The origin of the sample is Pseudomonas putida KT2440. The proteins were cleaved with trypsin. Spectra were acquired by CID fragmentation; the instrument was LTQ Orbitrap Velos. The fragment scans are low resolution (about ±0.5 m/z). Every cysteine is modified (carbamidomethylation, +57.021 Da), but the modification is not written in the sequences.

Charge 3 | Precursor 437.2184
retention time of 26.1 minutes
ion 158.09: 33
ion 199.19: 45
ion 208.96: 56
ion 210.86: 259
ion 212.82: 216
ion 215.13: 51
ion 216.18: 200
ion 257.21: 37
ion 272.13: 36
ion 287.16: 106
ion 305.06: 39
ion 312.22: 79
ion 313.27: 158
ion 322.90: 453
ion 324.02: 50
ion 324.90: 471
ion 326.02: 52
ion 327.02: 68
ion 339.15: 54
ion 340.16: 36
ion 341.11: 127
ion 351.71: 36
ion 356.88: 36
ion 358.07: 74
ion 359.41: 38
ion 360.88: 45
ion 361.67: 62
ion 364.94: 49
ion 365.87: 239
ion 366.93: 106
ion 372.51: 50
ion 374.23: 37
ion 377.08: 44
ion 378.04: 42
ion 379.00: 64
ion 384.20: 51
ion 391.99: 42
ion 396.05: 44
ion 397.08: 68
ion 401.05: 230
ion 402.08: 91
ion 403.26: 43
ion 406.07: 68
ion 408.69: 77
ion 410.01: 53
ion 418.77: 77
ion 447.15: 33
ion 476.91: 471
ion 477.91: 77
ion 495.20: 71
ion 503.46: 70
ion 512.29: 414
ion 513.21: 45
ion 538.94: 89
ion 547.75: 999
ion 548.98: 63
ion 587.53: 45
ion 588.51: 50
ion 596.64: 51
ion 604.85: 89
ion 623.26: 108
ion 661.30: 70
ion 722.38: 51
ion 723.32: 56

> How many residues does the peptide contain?
It has 14 residues.

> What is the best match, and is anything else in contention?
* TNAATEVGAHGGPK, 99%

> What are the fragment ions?
- 216.18: b2+
- 287.16: b3+
- 341.11: b4-NH3+ or y4-NH3+
- 365.87: y12+++
- 476.91: y10++ or b10++
- 495.20: y5+
- 512.29: y11++
- 538.94: y12-H2O++
- 547.75: y12++
- 604.85: y13++
- 623.26: y7+
- 722.38: y8+